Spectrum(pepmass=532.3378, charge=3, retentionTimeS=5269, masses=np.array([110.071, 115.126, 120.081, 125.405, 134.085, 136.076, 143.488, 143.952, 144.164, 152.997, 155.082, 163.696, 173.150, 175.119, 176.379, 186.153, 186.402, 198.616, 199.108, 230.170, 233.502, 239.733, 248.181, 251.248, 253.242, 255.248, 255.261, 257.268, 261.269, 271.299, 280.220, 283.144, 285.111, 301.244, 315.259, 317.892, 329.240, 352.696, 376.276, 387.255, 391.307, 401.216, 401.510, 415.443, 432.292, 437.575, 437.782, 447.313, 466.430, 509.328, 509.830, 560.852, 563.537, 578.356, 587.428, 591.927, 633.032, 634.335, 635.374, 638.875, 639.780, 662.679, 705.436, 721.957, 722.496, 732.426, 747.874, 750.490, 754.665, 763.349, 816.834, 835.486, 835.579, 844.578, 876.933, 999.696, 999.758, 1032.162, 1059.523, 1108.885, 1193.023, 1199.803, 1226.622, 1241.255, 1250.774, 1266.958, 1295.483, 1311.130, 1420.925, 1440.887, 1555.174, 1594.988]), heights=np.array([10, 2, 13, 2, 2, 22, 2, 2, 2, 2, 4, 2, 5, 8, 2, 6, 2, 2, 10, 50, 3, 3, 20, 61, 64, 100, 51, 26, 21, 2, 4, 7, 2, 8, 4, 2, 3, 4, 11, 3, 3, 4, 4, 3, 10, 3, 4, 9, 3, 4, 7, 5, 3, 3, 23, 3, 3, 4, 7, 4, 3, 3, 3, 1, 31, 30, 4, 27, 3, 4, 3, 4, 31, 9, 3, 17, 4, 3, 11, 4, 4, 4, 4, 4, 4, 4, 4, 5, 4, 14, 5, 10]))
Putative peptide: (tmt)-K(tmt)YLPGMAK(tmt)
Posterior probability: 0.99
Runners-up: none close
Modifications: a TMT 6/10/11-plex tag on the N-terminus, a TMT 6/10/11-plex tag on K1 and a TMT 6/10/11-plex tag on K8 | Monoisotopic mass: 1593.9885 Da | Matched intensity: 29% | Backbone bonds with an ion: 7 of 7 | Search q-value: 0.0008 | Protein: Spermidine synthase (A0A3Q2FZ42) | Observed mass: 1593.992 Da
Fragment assignments: 136.076 (immonium Y), 230.170 (intact tag), 376.276 (y1), 432.292 (b3++), 447.313 (y2), 509.328 (b5++), 578.356 (y3), 587.428 (b1), 635.374 (y4), 722.496 (a2), 732.426 (y5), 750.490 (b2), 835.579 (a3), 1594.988 (parent)

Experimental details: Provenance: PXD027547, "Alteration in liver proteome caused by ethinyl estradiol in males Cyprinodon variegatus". Derived from Cyprinodon variegatus. Conditions of this sample: run type: fraction series; material: liver; sex: male; TMT mix: 5 ethinyl estradiol 100 ng/L pools and 5 solvent control (DMSO) pools; time: 7 days exposure. Cleaved with trypsin. Mass spectrometer used: LTQ Orbitrap Elite.